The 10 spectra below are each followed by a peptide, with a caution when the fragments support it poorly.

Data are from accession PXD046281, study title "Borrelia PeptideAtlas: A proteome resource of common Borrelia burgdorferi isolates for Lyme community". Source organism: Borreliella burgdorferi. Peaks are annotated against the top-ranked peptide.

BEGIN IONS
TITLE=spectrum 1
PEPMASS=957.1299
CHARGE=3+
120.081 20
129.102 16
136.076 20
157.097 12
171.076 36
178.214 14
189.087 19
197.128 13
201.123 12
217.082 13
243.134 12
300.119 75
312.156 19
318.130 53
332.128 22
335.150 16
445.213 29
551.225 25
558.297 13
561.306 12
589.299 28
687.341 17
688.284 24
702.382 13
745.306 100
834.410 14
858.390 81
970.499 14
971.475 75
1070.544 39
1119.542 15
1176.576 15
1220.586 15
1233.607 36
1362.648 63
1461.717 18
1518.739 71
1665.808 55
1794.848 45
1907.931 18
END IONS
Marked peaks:
ion	m/z
F immonium	120.08
int(GV-28)	129.10
Y immonium	136.08
int(GV)	157.10
b2-18	171.08
b2	189.09
int(IS)	201.12
int(SE)	217.08
int(EI)	243.13
b3-18	300.12
b3	318.13
int(PSM[+15.9949])	332.13
y2	335.15
int(PSM[+15.9949]L)	445.21
y4	551.23
int(PSM[+15.9949]LL)	558.30
int(PSM[+15.9949]LLE)	687.34
y5	688.28
y6	745.31
y7	858.39
y8	971.48
y9	1070.54
y19-17(2+)	1119.54
y20(2+)	1176.58
y10	1233.61
y11	1362.65
y12	1461.72
y13	1518.74
y14	1665.81
y15	1794.85
y16	1907.93
Ranking:
#1 TSEISPSM[+15.9949]LLEFGVEYVILGHSEC[+57.0215]R 99%
Neutral mass: 2868.368 Da

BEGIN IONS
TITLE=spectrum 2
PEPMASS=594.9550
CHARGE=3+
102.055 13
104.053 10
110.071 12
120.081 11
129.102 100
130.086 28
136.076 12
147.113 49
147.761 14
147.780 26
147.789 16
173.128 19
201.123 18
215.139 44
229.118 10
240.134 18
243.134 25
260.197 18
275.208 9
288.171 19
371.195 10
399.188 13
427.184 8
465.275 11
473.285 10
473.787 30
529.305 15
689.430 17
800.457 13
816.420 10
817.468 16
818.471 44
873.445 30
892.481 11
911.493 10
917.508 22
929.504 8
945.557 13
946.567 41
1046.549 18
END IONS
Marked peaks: nothing assigned
Ranking: unassigned
Neutral mass: 1781.843 Da

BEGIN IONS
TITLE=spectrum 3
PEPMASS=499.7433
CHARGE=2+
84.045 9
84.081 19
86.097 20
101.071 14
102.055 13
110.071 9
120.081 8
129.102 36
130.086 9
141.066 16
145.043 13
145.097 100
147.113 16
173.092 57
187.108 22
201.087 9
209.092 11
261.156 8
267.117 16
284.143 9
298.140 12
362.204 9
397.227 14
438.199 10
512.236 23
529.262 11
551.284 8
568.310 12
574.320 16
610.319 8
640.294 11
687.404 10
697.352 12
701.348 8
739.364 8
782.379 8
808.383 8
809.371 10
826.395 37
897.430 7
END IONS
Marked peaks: nothing assigned
Ranking: not identified
Neutral mass: 997.472 Da

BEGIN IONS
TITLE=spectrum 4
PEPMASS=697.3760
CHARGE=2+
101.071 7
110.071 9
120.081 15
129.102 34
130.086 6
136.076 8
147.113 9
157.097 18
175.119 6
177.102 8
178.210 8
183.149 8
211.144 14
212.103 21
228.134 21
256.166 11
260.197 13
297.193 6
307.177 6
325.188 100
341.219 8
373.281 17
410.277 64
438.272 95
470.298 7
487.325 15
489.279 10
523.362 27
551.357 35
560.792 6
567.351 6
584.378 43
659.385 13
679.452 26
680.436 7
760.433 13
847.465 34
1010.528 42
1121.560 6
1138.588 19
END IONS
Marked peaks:
ion	m/z
Q immonium	101.07
Y immonium	136.08
y1	175.12
y4	489.28
y10-18(2+)	560.79
y6	659.39
y7	760.43
y8	847.47
y9	1010.53
y10-17	1121.56
y10	1138.59
Ranking:
#1 [+42.0106]-LVQYSTGISNIR via the M+1 peak 99%
Neutral mass: 1392.737 Da (M+1 peak)

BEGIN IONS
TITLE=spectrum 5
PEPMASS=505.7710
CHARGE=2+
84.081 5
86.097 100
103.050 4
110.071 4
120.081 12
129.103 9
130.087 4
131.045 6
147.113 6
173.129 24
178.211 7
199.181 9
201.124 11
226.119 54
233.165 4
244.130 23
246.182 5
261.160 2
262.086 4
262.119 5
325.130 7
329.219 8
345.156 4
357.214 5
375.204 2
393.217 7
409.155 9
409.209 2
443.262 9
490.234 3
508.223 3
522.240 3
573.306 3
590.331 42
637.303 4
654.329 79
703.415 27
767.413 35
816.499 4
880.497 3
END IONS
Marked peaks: nothing assigned
Ranking: unassigned
Neutral mass: 1009.527 Da

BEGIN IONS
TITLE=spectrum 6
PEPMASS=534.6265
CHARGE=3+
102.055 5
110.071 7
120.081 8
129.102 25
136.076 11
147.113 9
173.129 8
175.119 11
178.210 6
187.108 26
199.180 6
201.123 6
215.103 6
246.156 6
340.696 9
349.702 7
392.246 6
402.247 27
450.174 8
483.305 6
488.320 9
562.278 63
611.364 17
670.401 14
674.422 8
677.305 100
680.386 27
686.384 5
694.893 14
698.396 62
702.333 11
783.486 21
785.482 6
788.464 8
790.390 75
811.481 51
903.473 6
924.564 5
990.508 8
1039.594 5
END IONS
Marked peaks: nothing assigned
Ranking: unidentified
Neutral mass: 1600.858 Da

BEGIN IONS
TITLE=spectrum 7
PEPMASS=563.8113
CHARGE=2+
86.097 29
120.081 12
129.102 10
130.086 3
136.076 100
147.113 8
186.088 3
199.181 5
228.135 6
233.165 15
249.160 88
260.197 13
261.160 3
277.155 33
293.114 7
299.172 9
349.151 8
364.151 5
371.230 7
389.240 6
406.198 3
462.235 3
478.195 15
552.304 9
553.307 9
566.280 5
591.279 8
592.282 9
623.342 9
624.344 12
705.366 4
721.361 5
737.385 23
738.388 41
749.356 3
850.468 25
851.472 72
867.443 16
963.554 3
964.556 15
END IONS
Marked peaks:
ion	m/z
L/I immonium	86.10
Y immonium	136.08
int(LY-28)	249.16
int(LY)	277.16
y3-18	371.23
y3	389.24
y4	552.30
y5	623.34
b6-17	721.36
b6	738.39
b7	851.47
Ranking:
#1 [+42.0106]-KLYGAYLTR 90%
Neutral mass: 1125.608 Da

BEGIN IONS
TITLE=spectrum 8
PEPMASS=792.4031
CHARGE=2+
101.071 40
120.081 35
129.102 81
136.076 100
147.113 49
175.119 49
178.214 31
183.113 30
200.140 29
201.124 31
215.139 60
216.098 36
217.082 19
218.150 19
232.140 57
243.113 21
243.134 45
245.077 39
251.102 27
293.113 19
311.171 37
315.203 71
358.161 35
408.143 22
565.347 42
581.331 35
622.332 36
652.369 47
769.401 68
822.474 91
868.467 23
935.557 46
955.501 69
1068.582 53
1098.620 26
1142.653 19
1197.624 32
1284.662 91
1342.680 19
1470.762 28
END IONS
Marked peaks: nothing assigned
Ranking: not identified
Neutral mass: 1582.792 Da

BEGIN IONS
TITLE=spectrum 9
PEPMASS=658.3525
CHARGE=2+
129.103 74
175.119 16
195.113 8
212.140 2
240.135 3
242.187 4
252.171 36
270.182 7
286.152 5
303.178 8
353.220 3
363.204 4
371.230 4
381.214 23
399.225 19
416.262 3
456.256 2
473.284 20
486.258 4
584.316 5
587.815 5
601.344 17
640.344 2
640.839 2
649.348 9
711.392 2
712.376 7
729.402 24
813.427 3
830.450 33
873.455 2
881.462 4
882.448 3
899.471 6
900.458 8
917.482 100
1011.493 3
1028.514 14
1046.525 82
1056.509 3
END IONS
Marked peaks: nothing assigned
Ranking: none found
Neutral mass: 1314.690 Da

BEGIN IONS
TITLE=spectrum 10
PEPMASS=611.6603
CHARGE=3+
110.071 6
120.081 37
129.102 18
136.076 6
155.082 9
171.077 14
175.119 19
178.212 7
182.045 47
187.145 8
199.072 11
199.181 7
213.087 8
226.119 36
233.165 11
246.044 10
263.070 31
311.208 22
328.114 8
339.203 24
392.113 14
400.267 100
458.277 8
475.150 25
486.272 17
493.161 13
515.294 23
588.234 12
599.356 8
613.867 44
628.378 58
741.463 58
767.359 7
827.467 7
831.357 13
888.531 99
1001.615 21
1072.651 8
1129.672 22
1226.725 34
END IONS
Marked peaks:
ion	m/z
F immonium	120.08
int(PG)	155.08
y1	175.12
b2-64	199.07
int(DP)	213.09
int(PGA)	226.12
b2	263.07
b3-64	328.11
int(LPGA)	339.20
b3	392.11
y3	400.27
b4-18	475.15
int(PGAIF)	486.27
b4	493.16
y4	515.29
b5-18	588.23
int(PGAIFI)	599.36
y11(2+)	613.87
y5	628.38
y6	741.46
b8-64	767.36
b8	831.36
y7	888.53
y8	1001.62
y9	1072.65
y10	1129.67
y11	1226.73
Ranking:
#1 DM[+15.9949]ETLPGAIFIIDPKR via the M+1 peak 99%
Neutral mass: 1831.959 Da (M+1 peak)